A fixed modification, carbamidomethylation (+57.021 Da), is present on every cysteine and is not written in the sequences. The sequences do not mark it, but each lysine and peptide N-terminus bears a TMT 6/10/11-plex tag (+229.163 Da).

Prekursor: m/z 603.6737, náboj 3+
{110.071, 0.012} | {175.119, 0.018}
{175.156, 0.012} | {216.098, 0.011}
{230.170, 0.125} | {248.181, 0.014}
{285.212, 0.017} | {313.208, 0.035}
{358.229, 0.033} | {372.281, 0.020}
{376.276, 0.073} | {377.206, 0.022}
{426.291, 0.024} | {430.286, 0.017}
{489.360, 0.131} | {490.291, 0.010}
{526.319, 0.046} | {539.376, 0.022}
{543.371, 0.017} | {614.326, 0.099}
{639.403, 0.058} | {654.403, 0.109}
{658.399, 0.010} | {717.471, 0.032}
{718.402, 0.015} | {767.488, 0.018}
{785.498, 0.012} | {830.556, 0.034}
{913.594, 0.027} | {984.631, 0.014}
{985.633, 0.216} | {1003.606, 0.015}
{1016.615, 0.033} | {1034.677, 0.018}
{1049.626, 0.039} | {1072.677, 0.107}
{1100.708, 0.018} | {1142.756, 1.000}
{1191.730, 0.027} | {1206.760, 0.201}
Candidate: QPAIISQLDPVNER
P(correct): 0.90
Formula: C76[13C]4H134N21[15N]O25; Calculated monoisotopic mass: 1807.9995 Da; Mass error: -0.1 ppm; Matched intensity: 14%; Bonds covered: 5 of 13; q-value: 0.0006; Protein: ATP-dependent RNA helicase A (DHX9, Q08211); Location: 1117-1130; Protein's organism: Homo sapiens
Peak assignments: 175.119 y1, 614.326 y5, 358.229 b1, 526.319 b3, 639.403 b4, 230.170 tag ion

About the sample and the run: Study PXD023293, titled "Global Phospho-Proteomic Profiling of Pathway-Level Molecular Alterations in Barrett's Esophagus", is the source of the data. Sample species: Homo sapiens. Experimental condition: material: esophageal biopsy; multiplexed: Barrett's esophagus, paired adjacent normal and non-Barrett's control biopsies. The digest was prepared with trypsin. Acquired on Q Exactive HF-X. Charge deconvolution was applied to those fragments whose charge was readable.